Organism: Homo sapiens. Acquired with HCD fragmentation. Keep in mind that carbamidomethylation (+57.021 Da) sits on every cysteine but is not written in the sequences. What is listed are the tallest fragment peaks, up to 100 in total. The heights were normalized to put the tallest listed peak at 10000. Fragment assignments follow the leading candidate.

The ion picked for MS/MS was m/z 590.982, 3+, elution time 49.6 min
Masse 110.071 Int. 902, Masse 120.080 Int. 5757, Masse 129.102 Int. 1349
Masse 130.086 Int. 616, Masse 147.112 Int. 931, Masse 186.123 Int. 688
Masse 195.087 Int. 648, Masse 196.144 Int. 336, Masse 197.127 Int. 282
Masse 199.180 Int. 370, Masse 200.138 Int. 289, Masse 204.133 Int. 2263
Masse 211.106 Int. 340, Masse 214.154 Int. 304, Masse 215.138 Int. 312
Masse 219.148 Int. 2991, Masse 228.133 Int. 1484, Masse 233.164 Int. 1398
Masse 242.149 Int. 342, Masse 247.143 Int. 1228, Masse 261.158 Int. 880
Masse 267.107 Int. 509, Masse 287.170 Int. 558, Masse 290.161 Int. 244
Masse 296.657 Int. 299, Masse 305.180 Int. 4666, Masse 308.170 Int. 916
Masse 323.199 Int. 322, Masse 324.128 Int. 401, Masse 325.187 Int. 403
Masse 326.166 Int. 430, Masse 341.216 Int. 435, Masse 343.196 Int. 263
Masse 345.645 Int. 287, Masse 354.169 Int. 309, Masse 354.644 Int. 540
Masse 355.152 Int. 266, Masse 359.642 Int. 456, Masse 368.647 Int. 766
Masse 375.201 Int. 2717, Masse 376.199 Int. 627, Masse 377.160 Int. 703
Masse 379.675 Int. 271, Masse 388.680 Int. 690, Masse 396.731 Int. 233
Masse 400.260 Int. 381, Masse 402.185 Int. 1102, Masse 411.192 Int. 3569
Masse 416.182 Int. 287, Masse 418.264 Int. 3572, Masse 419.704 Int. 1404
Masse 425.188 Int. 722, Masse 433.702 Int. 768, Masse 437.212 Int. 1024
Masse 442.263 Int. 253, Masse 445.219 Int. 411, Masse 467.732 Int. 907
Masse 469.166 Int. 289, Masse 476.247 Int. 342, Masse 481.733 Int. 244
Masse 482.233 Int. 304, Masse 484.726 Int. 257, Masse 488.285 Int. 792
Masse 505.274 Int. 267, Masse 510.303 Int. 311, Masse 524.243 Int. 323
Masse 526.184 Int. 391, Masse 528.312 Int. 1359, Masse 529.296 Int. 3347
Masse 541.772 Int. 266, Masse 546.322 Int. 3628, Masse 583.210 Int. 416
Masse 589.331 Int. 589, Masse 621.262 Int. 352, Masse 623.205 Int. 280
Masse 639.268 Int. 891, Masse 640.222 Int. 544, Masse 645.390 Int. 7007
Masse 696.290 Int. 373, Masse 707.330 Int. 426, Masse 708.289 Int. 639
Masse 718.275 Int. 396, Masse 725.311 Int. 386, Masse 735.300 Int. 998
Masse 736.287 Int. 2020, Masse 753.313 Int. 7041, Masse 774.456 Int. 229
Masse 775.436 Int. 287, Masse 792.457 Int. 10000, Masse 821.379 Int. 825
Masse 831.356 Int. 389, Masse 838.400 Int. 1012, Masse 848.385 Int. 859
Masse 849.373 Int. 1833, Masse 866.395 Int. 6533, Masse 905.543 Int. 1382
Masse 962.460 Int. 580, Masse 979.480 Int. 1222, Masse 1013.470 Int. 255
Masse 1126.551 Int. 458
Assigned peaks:
- immonium H, 110.071
- immonium F, 120.080
- y1-H2O, 129.102
- y1-NH3, 130.086
- y1, 147.112
- y2-H2O, 186.123
- int(GH), 195.087
- int(IT-H2O), 197.127
- int(NL-CO), 200.138
- y2, 204.133
- int(QI-CO), 214.154
- int(IT), 215.138
- int(FV-CO), 219.148
- int(NL), 228.133
- int(LF-CO), 233.164
- int(QI), 242.149
- int(FV), 247.143
- int(LF), 261.158
- int(HE), 267.107
- y3-H2O, 287.170
- b3-H2O, 290.161
- y3, 305.180
- b3, 308.170
- y6++, 323.199
- int(GHE), 324.128
- int(QIT-H2O), 325.187
- int(NLL), 341.216
- int(QIT), 343.196
- b7-NH3++, 368.647
- int(FVQ), 375.201
- b7++, 377.160
- y7++, 396.731
- y4, 418.264
- b8-NH3++, 425.188
- b8++, 433.702
- b4, 437.212
- int(VQIT), 442.263
- int(HESD), 469.166
- b9-NH3++, 481.733
- int(NLLF), 488.285
- b5, 524.243
- y5-H2O, 528.312
- y5-NH3, 529.296
- y5, 546.322
- b6-H2O, 621.262
- b6, 639.268
- y6, 645.390
- b7-H2O, 735.300
- b7-NH3, 736.287
- b7, 753.313
- y7-NH3, 775.436
- y7, 792.457
- a8, 838.400
- b8-H2O, 848.385
- b8-NH3, 849.373
- b8, 866.395
- y8, 905.543
- b9-NH3, 962.460
- b9, 979.480
- b10, 1126.551
Likeliest peptide: LGHESDNLLFVQITGK (99%)
Chemical formula: C79H127N21O25; Calculated mass: 1769.9312 Da; Matched intensity: 82%; Backbone bonds with an ion: 13 of 15; From protein: Anamorsin (CIAPIN1, Q6FI81); Position in protein: 147-162; Taxon: Homo sapiens; Measured neutral mass: 1769.924 Da